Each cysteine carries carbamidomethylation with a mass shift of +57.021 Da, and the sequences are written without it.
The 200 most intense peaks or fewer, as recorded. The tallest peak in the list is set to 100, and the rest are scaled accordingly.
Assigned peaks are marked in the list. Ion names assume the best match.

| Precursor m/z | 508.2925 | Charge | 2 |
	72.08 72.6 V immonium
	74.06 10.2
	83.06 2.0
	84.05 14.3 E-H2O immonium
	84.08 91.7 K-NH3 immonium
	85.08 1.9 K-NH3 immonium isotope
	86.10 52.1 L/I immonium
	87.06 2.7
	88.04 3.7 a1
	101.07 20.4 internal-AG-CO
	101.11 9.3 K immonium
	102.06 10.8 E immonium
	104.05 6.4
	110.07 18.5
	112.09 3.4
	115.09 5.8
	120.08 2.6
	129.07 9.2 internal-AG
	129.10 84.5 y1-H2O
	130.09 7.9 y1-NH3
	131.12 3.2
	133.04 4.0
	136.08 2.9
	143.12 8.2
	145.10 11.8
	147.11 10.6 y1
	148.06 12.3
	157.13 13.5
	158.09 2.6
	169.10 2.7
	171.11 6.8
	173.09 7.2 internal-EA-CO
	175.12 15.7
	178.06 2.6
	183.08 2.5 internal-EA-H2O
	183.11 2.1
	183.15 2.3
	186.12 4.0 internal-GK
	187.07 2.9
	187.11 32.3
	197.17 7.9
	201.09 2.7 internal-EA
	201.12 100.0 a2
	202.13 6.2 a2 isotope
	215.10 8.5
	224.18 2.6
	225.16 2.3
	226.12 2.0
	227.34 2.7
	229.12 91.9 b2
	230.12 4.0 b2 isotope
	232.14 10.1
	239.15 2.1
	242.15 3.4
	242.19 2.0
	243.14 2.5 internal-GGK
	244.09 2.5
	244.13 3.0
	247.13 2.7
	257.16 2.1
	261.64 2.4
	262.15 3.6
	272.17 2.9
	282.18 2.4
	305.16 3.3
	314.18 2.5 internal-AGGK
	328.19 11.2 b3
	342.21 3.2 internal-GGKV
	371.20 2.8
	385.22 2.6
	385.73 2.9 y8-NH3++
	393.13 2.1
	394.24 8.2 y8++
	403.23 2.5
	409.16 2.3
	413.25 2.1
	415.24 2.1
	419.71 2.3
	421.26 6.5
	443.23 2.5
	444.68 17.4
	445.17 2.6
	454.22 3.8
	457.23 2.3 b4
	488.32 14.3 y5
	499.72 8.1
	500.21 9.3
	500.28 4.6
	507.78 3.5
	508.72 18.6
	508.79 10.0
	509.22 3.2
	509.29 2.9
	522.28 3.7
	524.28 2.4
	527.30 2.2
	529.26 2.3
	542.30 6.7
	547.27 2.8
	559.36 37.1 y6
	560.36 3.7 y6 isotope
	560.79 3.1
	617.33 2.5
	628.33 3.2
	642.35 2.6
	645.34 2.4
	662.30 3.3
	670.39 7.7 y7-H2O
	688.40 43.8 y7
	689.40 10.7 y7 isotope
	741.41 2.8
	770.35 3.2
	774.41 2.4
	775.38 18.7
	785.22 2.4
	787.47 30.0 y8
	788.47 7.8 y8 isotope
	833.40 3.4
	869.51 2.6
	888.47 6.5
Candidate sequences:
1. DLVEAGGKVK (prob. 99%)
Mass error: -0.5 ppm | Cleavages seen: 5 of 9 | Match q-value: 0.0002 | From protein: Large ribosomal subunit protein bL12 (rplL, A1B014) | Species: Paracoccus denitrificans | Measured neutral mass: 1014.570 Da

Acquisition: The sample originates from Paracoccus denitrificans PD1222. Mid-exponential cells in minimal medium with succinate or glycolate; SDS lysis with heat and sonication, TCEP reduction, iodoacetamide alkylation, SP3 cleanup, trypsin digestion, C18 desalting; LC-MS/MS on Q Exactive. Sample details: strain: PD1222; material: cells; time: mid-exponential phase; extract: SDS lysate, tryptic peptides (SP3). Proteolytic enzyme: trypsin. Instrument = Q Exactive.